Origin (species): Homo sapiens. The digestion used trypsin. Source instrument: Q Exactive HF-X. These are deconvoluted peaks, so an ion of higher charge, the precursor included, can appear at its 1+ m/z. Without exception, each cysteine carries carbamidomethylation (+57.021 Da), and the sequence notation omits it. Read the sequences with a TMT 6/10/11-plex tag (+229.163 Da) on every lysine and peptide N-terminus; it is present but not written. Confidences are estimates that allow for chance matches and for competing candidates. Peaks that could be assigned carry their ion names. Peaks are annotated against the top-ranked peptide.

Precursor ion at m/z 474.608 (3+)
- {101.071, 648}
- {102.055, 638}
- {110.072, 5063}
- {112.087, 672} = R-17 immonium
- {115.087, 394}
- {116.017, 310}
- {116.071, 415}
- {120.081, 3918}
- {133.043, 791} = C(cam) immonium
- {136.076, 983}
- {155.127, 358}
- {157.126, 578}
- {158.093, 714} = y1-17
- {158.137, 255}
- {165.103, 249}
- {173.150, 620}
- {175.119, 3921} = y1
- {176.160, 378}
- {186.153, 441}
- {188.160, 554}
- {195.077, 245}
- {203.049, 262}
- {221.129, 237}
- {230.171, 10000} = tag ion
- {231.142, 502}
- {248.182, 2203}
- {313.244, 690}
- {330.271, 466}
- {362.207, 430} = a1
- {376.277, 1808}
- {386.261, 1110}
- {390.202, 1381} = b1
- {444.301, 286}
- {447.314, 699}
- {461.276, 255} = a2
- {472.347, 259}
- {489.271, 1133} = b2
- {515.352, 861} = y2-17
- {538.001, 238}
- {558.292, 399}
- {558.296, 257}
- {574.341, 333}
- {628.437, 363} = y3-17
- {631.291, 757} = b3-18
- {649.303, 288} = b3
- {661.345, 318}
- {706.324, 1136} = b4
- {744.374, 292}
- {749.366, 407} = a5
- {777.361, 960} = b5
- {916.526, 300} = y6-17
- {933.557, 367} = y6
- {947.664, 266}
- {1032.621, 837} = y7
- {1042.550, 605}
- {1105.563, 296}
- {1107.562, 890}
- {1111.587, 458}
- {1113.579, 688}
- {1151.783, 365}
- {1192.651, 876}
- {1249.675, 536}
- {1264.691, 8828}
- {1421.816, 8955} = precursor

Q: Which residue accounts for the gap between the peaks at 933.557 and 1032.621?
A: The gap comes to 99.064. The residue that fits is valine (V), residue mass 99.068.

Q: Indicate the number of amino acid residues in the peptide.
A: Length: 8 residues.

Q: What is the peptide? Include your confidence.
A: CVCGALKR
Match confidence: 0.99

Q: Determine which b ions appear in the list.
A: b1, b2, b3, b4 and b5.

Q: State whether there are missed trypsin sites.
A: Yes, 1; the enzyme did not cut after K7.